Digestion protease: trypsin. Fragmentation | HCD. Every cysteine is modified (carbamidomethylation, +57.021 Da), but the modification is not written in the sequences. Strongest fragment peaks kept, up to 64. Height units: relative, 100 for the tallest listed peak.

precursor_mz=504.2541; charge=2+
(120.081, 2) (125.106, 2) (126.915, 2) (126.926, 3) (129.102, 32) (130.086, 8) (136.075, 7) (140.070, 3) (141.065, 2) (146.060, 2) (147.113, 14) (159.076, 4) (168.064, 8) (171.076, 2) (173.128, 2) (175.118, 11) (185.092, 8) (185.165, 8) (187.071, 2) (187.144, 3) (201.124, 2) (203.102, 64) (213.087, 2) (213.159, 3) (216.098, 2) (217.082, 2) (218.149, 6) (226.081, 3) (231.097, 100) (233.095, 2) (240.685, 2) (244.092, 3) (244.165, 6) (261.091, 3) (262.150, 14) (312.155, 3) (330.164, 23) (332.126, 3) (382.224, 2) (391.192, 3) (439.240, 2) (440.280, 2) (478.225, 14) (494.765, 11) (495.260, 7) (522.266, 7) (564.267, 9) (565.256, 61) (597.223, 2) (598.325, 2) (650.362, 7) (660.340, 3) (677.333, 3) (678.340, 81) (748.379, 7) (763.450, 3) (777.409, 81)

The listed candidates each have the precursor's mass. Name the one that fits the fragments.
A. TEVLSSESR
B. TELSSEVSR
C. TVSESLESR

Candidate A. In terms of matched b and y ions, the counts are 9 for A, 4 for B and 4 for C.

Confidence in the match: secure
Annotation: 173.128 (int LS-CO), 175.118 (y1), 185.165 (int VL-CO), 201.124 (int LS), 203.102 (a2), 213.087 (b2-H2O), 213.159 (int VL), 217.082 (int SE), 231.097 (b2), 262.150 (y2), 312.155 (b3-H2O), 330.164 (b3), 391.192 (y3), 478.225 (y4), 565.256 (y5), 678.340 (y6), 777.409 (y7)